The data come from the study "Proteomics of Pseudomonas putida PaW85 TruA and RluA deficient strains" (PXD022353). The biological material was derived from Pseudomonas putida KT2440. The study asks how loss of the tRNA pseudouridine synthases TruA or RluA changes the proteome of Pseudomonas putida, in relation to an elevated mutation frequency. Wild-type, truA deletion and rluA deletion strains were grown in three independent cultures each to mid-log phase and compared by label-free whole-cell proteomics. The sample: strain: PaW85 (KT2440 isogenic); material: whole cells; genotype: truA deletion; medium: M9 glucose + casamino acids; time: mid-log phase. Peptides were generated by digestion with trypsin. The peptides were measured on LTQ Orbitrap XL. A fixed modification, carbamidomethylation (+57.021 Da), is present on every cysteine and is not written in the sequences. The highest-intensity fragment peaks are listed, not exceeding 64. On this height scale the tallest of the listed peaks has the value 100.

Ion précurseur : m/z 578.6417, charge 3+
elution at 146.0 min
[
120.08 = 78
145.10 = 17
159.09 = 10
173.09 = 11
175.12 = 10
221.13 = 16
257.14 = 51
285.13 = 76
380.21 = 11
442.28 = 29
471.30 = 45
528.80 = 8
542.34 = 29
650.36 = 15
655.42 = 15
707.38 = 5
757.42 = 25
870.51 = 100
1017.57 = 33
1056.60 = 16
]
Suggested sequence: ATFNSGVWSQLAPAKR picked at isotope +1 (likely, 75%); or ATFDSGVWSQLAPAKR (unlikely, 15%)
Different peptides fit this precursor.
Observed mass: 1732.903 Da (M+1 peak)
Fragment matches for the leading candidate: 175.12 = y1; 471.30 = y4; 542.34 = y5; 655.42 = y6; 870.51 = y8; 1056.60 = y9; 528.80 = y9++; 650.36 = y12++; 707.38 = y13++; 173.09 = b2; 145.10 = a2; 120.08 = Imm-F; 159.09 = Imm-W